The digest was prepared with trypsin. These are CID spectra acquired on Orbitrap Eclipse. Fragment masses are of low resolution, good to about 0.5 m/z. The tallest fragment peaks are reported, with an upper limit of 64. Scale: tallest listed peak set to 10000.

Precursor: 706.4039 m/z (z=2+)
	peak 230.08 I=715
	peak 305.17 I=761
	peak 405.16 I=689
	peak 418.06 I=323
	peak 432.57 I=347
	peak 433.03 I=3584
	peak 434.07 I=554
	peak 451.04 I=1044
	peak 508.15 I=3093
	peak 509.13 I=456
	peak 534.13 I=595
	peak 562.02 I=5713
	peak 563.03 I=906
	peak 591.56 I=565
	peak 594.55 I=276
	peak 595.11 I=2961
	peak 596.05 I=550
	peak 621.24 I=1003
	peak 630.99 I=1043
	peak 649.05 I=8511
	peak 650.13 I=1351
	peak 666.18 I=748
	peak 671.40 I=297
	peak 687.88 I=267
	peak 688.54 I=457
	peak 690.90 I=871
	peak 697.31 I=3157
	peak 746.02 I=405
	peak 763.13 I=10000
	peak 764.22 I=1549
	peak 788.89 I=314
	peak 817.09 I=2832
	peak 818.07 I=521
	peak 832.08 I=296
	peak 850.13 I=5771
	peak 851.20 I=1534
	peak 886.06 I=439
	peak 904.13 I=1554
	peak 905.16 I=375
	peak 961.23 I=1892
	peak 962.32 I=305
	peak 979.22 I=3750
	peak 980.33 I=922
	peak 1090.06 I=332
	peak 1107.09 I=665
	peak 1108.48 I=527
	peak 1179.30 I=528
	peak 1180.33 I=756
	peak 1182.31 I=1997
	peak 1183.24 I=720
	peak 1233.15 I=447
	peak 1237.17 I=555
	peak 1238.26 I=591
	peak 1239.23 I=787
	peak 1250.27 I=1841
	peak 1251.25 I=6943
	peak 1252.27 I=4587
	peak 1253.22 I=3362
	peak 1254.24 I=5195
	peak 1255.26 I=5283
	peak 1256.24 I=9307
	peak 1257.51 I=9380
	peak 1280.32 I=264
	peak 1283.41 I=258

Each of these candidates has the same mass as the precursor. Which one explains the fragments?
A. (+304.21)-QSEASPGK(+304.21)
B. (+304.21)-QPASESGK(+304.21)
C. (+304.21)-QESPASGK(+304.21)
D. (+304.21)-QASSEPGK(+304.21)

Selected: C, (+304.21)-QESPASGK(+304.21). The counts of b and y ions that match are 8 for A, 9 for B, 14 for C and 7 for D.

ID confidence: 99%
Peak annotations: b1 (433.03); y1 (451.04); y2 (508.15); y2 M+1 (509.13); a2 (534.13); b2 (562.02); b2 M+1 (563.03); y3 (595.11); y3 M+1 (596.05); b3-H2O (630.99); b3 (649.05); b3 M+1 (650.13); y4 (666.18); precursor-H2O^2 (697.31); y5 (763.13); y5 M+1 (764.22); b5 (817.09); b5 M+1 (818.07); y6 (850.13); y6 M+1 (851.20); b6 (904.13); b6 M+1 (905.16); b7 (961.23); y7 (979.22); y7 M+1 (980.33)